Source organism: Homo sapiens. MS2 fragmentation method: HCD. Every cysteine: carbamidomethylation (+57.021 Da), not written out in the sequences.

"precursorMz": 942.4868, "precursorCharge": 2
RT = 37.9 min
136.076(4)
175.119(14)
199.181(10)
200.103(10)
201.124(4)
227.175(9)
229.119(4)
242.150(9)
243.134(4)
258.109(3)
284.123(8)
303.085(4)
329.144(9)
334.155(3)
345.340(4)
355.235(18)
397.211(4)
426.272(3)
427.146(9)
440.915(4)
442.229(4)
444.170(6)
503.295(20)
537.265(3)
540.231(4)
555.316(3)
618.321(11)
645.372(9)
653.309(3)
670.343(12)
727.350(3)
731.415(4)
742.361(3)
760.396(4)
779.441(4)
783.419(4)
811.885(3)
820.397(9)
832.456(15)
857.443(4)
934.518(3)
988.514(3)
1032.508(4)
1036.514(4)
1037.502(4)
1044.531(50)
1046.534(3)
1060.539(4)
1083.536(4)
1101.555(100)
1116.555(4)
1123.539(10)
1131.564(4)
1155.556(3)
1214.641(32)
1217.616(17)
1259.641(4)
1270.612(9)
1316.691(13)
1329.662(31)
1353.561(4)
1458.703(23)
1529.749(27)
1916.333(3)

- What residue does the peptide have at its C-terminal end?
  Arginine [R].

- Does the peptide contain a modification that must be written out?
  No.

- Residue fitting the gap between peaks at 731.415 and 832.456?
  The separation is 101.041, consistent with threonine (T) at residue mass 101.048.

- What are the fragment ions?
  {"y1 +R": 175.119, "y4 +SLQ": 503.295, "y5 +D": 618.321, "y6 +L": 731.415, "y7 +T": 832.456, "y9 +PD": 1044.531, "y10 +G": 1101.555, "y11 +L": 1214.641, "y12 +D": 1329.662, "y13 +E": 1458.703, "y14 +A": 1529.749, "b2 +LL": 227.175, "b3 +Q": 355.235, "b4 +A": 426.272, "b5 +E": 555.316, "b6 +D": 670.343, "b7 +L": 783.419, "y10-H2O": 1083.536, "y15-H2O++": 820.397, "b6-NH3": 653.309, "a2": 199.181, "int QA": 200.103, "int SL": 201.124, "int DL": 229.119, "int LQ": 242.150, "int QAE": 329.144, "int LQAE": 442.229, "int QAED": 444.170}

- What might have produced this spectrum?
  LLQAEDLGPDTLDSLQR [99%]

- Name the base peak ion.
  For m/z 1101.555, the assignment is y10: the last 10 residues (GPDTLDSLQR), charge 1+.